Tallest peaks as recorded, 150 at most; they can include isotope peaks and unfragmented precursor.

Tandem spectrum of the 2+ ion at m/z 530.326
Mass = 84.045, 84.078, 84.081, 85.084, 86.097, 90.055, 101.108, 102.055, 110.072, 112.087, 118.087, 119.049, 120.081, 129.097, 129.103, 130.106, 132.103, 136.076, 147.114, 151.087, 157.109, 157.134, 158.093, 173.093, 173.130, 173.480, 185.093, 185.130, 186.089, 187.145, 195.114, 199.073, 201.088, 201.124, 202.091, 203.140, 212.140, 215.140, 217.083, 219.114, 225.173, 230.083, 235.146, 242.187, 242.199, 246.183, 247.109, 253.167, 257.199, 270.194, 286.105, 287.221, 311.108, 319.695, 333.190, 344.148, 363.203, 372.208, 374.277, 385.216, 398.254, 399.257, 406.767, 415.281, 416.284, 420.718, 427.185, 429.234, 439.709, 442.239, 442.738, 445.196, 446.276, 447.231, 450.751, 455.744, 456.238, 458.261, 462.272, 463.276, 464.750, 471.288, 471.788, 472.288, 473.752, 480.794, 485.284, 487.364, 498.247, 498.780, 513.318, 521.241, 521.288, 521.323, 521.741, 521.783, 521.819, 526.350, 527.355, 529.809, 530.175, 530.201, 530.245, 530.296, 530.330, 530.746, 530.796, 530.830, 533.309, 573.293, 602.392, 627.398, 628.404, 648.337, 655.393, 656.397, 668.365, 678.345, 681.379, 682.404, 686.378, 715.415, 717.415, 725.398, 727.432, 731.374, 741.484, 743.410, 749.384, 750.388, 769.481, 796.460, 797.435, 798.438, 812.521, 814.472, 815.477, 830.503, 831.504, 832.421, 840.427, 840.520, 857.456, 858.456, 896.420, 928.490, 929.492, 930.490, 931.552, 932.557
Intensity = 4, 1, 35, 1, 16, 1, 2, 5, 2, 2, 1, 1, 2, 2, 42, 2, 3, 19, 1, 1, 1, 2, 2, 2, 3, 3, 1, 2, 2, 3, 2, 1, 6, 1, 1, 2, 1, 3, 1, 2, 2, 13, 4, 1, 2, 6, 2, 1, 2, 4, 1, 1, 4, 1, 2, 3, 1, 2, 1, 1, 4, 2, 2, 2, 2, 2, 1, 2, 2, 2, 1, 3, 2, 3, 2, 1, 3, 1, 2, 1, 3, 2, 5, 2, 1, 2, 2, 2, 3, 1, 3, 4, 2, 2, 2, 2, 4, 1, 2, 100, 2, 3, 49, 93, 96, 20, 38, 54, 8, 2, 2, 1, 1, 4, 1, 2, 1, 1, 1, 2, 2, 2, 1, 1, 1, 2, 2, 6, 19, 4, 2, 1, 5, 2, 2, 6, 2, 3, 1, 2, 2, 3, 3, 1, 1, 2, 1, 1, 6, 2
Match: KTIDDLKKV
Confidence: 99%
Modified residues: none | Calculated monoisotopic mass: 1058.6336 Da | Intensity explained: 29% | Bond coverage: 8 of 8 | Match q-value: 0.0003 | Source protein: Unconventional prefoldin RPB5 interactor 1 (URI1, O94763) | Organism: Homo sapiens | Residues the ladder does not order: none
Assignments: y1 at 118.087, y2 at 246.183, y3 at 374.277, y4 at 487.364, y5 at 602.392, y6 at 717.415, y7 at 830.503, y8 at 931.552, b4 at 458.261, b5 at 573.293, b6 at 686.378, b7 at 814.472, b8++ at 471.788, b2-H2O at 212.140, b6-H2O at 668.365, b7-H2O at 796.460, a1 at 101.108, precursor-H2O++ at 521.323, precursor-NH3++ at 521.819, precursor++ at 530.330, K-NH3 immonium at 84.081, L/I immonium at 86.097, K-NH3 immonium isotope at 85.084, b8++ isotope at 472.288, precursor++ isotope at 530.830, b7 isotope at 815.477, y7 isotope at 831.504, y8 isotope at 932.557
Looks chimeric with: YM[Oxidation]TDSISRA (2+), giving y1 at 90.055, b2 at 311.108, y3 at 333.190, y4 at 446.276, y5 at 533.309, y6 at 648.337, y7 at 749.384, y8 at 896.420

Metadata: The origin of the sample is Homo sapiens. Sample details: run type: fraction series; strain: SK-N-MC expressing HLA-A*02:01; material: cells; health: Ewing sarcoma; treatment: interferon gamma; dose: 100 IU/mL; time: 24 h; extract: HLA class I peptides (bb7.2 immunoprecipitation); fraction: 2. A protease was not used on the sample before the peptides were measured. Note that the data were acquired on Orbitrap Fusion with HCD fragmentation.